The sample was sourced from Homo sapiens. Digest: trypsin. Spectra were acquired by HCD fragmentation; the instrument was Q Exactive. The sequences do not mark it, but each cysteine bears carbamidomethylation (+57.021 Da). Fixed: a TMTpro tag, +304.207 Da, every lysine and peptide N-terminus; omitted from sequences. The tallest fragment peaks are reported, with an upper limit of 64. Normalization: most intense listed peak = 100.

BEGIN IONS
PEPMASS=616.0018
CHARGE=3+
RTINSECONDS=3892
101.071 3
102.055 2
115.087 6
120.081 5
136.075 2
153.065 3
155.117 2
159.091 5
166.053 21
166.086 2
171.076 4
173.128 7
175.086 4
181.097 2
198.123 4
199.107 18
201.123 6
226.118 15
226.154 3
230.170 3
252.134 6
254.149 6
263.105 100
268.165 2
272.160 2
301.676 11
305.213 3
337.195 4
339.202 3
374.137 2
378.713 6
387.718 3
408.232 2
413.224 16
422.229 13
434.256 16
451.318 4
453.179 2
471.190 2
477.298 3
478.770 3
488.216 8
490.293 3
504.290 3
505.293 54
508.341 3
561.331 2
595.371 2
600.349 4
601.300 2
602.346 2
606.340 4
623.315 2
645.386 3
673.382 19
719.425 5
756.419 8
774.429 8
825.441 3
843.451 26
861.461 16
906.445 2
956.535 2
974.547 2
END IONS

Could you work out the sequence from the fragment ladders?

Precursor record: m/z 616.0018 | charge 3+ | neutral mass 1844.984 Da.

In the y series, reading runs from the C-terminus and begins at water plus a proton (19.018):
y1 166.053: +147.035 = M(+15.99)
y2 263.105: +97.052 = P
y4 488.216: +225.111 = a gap that fits P + Q (order open)
y5 601.300: +113.084 = L/I
Remainder from the last y ion to MH+: 1244.69 = an open gap

b ladder, read from the N-terminal end, beginning with a proton (1.007):
b1 434.256: +433.249 = E with the terminal +304.21
b2 505.293: +71.037 = A
b3 602.346: +97.053 = P
b4 673.382: +71.036 = A
b5 774.429: +101.047 = T
b6 861.461: +87.032 = S
b7 974.547: +113.086 = L/I

b 974.547 plus y 601.300 differs from the neutral mass plus two protons by 271.15 = an open gap

The steps fix EAPATSL<gap 271.15>L<gap 225.111>PM[+15.9949], where a mass stands for residues that they leave open. Mass does not tell L from I, so L stands for either.

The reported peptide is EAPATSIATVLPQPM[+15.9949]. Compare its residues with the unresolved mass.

271.15: ATV, 271.153 by calculation
225.111: PQ, 225.111 by calculation
Peptide mass: 1844.988 Da (calculated).

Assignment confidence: 99%
Identified fragments:
  101.071 imm. Q
  102.055 imm. E
  166.053 y1
  173.128 internal SI-CO
  198.123 internal PQ-CO
  199.107 y2-CH4SO
  201.123 internal SI
  226.118 internal PQ
  254.149 internal SIA-H2O
  263.105 y2
  272.160 internal SIA
  305.213 intact tag
  339.202 internal LPQ
  374.137 y3-NH3
  434.256 b1
  471.190 y4-NH3
  477.298 a2
  488.216 y4
  505.293 b2
  601.300 y5
  602.346 b3
  645.386 a4
  673.382 b4
  756.419 b5-H2O
  774.429 b5
  843.451 b6-H2O
  861.461 b6
  956.535 b7-H2O
  974.547 b7